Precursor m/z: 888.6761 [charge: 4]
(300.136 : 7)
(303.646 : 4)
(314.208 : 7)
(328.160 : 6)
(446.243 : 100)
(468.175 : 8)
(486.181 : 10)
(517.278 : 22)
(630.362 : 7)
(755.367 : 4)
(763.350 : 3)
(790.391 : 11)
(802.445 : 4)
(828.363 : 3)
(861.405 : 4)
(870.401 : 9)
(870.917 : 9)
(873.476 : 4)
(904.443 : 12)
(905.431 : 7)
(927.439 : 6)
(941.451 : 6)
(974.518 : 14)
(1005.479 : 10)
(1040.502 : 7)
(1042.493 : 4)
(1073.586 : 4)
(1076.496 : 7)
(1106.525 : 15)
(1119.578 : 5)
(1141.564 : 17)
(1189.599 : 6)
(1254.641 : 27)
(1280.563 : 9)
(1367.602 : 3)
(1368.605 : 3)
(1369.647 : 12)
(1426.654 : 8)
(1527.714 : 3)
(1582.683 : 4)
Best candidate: TIVFNTNHDVLDGTETVISGASC(+71.04)TTNC(+57.02)LAPMAK
Confidence in the match: about even
Competing matches: none
Observed mass: 3550.675 Da
Peak annotations: {"int(APM)": 300.136, "b3": 314.208, "y4": 446.243, "y5": 517.278, "y6": 630.362, "b14-H2O(2+)": 755.367, "y7": 790.391, "b16-H2O(2+)": 870.401, "b16-NH3(2+)": 870.917, "y8": 904.443, "y9": 1005.479, "b9": 1042.493, "y10": 1106.525, "b10": 1141.564, "b11": 1254.641, "y11": 1280.563, "y12": 1367.602, "y12+i": 1368.605, "b12": 1369.647, "b14": 1527.714, "y15": 1582.683}

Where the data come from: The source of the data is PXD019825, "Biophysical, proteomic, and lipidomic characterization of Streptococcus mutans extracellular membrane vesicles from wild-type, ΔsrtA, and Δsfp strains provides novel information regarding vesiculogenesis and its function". The sample was taken from Streptococcus mutans serotype C. Conditions of this sample: material: cytoplasmic membrane; medium: Terleckyj defined medium; genotype: sfp deletion. Protease used: trypsin. Instrument used: Q Exactive HF.